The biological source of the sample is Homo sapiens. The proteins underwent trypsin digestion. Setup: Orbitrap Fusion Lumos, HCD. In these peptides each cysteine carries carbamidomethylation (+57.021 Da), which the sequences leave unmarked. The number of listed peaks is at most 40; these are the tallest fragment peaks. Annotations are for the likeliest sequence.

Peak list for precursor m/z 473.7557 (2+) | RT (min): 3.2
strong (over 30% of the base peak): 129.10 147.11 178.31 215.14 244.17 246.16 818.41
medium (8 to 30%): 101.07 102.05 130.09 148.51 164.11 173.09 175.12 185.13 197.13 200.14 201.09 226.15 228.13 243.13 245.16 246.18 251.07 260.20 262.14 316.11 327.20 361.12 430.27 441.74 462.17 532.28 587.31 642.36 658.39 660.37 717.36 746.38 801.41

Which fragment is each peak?
- imm E, 102.05
- y1-H2O, 129.10
- y1-NH3, 130.09
- y1, 147.11
- y2-H2O, 226.15
- y2, 244.17
- int(AEC), 361.12
- int(TAEC), 462.17
- y6, 717.36
- y7, 818.41

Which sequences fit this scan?
KTAECIPK (confidence 99%)

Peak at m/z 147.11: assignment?
The signal at m/z 147.11 is annotated y1: the last residue (K), charge 1+.

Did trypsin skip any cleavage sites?
Missed cleavages: 1; C-terminal to K1.

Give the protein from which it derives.
Protein phosphatase 1 regulatory subunit 1A (PPP1R1A, Q13522), residues 135 to 142.